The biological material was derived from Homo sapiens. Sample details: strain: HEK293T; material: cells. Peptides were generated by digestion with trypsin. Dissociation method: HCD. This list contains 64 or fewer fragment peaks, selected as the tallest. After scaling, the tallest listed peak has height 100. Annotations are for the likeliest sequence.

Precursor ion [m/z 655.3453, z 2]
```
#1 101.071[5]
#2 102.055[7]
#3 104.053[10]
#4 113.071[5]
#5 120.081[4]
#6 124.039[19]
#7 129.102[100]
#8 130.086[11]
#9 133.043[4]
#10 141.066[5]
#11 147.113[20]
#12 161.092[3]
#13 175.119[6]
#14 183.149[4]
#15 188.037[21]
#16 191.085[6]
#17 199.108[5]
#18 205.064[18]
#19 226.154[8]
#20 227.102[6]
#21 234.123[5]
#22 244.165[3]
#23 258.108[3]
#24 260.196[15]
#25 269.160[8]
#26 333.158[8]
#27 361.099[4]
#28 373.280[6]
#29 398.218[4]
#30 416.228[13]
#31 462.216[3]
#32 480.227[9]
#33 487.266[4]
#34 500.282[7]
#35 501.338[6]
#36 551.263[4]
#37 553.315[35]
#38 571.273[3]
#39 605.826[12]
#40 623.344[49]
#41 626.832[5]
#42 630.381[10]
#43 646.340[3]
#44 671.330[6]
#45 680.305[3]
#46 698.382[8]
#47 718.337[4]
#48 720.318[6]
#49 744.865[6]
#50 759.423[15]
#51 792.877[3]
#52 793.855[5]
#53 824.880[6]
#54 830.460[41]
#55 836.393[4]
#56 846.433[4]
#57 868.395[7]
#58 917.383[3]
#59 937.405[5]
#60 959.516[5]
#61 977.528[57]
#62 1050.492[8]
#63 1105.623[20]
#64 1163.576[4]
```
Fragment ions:
* 147.113 = y1 +K
* 260.196 = y2 +L
* 373.280 = y3 +L
* 501.338 = y4 +Q
* 630.381 = y5 +E
* 759.423 = y6 +E
* 830.460 = y7 +A
* 977.528 = y8 +F
* 1105.623 = y9 +K
* 553.315 = y9^2+
* 626.832 = y10^2+ +M(ox)
* 205.064 = b2 +GM(ox)
* 333.158 = b3 +K
* 480.227 = b4 +F
* 551.263 = b5 +A
* 680.305 = b6 +E
* 937.405 = b8 +EQ
* 1050.492 = b9 +L
* 1163.576 = b10 +L
* 129.102 = y1-H2O
* 130.086 = y1-NH3
* 959.516 = y8-H2O
* 141.066 = b2-CH4SO
* 269.160 = b3-CH4SO
* 416.228 = b4-CH4SO
* 462.216 = b4-H2O
* 487.266 = b5-CH4SO
* 623.344 = prec-CH4SO^2+
* 646.340 = prec-H2O^2+
* 258.108 = internal-EQ
* 101.071 = Imm-Q
* 102.055 = Imm-E
* 104.053 = Imm-M
* 120.081 = Imm-F
Peptide candidates: {"GM(ox)KFAEEQLLK": "99%"}
Modifications: oxidation on M2
Formula: C58H96N14O18S
Theoretical neutral mass: 1308.6748 Da
Explained intensity: 74%
Cleavages seen: 10 of 10
Measured neutral mass: 1308.676 Da
Order not shown by the fragments: none